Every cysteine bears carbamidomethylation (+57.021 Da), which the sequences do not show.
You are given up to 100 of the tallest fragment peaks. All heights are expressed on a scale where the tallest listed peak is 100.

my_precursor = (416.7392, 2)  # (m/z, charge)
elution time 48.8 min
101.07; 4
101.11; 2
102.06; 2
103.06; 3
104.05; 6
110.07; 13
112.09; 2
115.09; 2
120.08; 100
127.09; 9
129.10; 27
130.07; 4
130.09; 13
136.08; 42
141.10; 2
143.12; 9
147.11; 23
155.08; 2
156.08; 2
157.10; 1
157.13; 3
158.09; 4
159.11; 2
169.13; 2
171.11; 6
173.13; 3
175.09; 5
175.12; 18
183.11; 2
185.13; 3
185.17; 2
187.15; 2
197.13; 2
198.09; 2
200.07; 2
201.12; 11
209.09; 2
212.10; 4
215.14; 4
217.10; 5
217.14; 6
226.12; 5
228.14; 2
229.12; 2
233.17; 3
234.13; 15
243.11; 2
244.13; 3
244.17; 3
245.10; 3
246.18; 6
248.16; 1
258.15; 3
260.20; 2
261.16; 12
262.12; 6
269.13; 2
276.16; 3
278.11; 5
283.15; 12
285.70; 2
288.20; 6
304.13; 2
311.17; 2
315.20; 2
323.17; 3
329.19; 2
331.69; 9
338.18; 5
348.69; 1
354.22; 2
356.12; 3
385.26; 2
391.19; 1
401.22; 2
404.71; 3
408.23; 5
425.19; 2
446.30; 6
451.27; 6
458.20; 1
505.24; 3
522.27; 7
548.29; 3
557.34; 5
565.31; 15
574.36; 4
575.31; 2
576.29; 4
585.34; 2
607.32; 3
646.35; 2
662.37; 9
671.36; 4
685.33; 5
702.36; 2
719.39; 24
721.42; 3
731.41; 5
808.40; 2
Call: IGPNLYR (confident, 99%)
Mods: none
Molecular formula: C38H61N11O10
Theoretical neutral mass: 831.4603 Da
Bonds covered: 6 of 6
From protein: Uncharacterized protein (CAALFM_C205980CA, A0A1D8PHJ4)
Position in protein: 28-34
Species: Candida albicans
Residues whose order the peaks leave open: none
Peak annotations: 136.08 Imm-Y, 719.39 y6, 175.12 y1, 565.31 y4, 662.37 y5, 331.69 y5++, 143.12 a2, 451.27 y3, 171.11 b2, 338.18 y2, 408.23 precursor-NH3++, 158.09 y1-NH3, 548.29 y4-NH3, 323.17 y5-NH3++, 269.13 internal GPN, 112.09 Imm-R-NH3, 702.36 y6-NH3

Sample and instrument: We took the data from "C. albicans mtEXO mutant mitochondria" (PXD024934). The specimen is from Candida albicans. Sample details: material: isolated mitochondria; extract: FASP trypsin digest. The proteins had been digested by trypsin. Setup: LTQ Orbitrap Elite, HCD.